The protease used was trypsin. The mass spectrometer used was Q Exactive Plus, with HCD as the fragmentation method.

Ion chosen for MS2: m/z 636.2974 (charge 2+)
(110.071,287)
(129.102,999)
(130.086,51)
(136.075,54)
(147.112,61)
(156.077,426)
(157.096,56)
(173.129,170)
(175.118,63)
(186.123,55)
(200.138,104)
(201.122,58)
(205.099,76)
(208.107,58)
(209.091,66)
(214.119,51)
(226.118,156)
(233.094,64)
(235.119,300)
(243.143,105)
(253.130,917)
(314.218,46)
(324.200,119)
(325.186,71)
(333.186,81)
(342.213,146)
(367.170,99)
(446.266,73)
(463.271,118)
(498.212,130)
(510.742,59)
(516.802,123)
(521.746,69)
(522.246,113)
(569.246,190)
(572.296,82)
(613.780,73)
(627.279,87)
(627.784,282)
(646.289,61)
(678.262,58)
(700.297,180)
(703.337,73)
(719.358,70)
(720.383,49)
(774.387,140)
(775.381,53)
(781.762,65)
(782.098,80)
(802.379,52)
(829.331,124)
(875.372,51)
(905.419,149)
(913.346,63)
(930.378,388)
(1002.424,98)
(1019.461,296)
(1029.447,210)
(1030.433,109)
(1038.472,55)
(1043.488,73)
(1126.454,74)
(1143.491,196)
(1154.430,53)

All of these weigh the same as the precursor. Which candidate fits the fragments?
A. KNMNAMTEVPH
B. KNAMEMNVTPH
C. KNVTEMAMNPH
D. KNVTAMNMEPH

C, that is, KNVTEMAMNPH. Matches (b and y ions) = 6 for A, 6 for B, 15 for C and 9 for D.

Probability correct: 99%
Annotated peaks: y1 at 156.077; y2 at 253.130; y3 at 367.170; y4 at 498.212; y5 at 569.246; y7 at 829.331; y8 at 930.378; y9 at 1029.447; y10 at 1143.491; b2 at 243.143; b3 at 342.213; b6 at 703.337; b7 at 774.387; b8 at 905.419; b9 at 1019.461; y2-H2O at 235.119; y8-NH3 at 913.346; y10-NH3 at 1126.454; b2-NH3 at 226.118; b3-H2O at 324.200; b3-NH3 at 325.186; a3 at 314.218; p-NH3^2+ at 627.784; internal VT-CO at 173.129; internal NV-CO at 186.123; internal VT at 201.122; internal NV at 214.119; imm(H) at 110.071